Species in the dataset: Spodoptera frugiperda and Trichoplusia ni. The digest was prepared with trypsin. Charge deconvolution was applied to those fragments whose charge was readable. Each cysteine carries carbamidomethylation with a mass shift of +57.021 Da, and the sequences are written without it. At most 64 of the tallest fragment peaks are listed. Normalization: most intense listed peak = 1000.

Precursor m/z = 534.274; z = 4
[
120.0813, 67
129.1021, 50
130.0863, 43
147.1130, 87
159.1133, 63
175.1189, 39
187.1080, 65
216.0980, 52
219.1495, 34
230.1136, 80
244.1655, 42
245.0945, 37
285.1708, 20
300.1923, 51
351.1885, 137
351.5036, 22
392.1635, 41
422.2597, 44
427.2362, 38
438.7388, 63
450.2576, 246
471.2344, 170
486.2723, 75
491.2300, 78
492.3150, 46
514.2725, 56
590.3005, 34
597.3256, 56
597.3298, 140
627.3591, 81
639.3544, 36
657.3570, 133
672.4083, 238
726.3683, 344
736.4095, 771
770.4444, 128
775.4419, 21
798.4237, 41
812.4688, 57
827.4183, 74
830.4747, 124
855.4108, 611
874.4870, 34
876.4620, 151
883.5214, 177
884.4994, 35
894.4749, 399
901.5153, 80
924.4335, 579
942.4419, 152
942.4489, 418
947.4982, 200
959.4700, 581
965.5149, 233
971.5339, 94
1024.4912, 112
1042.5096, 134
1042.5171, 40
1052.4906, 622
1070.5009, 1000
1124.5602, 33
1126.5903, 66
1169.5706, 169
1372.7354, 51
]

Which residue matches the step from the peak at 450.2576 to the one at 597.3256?
It works out to 147.0680, which fits phenylalanine (F) (residue mass 147.0684).

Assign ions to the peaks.
147.1130: y(1); 492.3150: y(4); 639.3544: y(5); 736.4095: y(6); 894.4749: y(8); 965.5149: y(9); 351.1885: b(3); 450.2576: b(4); 597.3256: b(5); 726.3683: b(6); 855.4108: b(7); 942.4419: b(8); 1070.5009: b(9); 1169.5706: b(10); 129.1021: y(1)-H2O; 130.0863: y(1)-NH3; 672.4083: y(6)-CH4SO; 830.4747: y(8)-CH4SO; 876.4620: y(8)-H2O; 438.7388: y(8)-H2O^2; 901.5153: y(9)-CH4SO; 947.4982: y(9)-H2O; 924.4335: b(8)-H2O; 1052.4906: b(9)-H2O; 422.2597: a(4); 827.4183: a(7); 1042.5096: a(9); 216.0980: int SQ; 230.1136: int AGT; 245.0945: int PM(+15.99); 392.1635: int PM(+15.99)F; 491.2300: int PM(+15.99)FV; 590.3005: int PM(+15.99)FVV; 120.0813: imm(F)

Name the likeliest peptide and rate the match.
RGHVFEESQVAGTPM(+15.99)FVVK
ID confidence: high, 99%

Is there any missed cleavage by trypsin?
It contains 1, located after R1.

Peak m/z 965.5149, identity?
m/z 965.5149 is labelled y(9), which refers to the last 9 residues (AGTPMFVVK), charge 1+.

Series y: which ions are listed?
y1, y4, y5, y6, y8 and y9.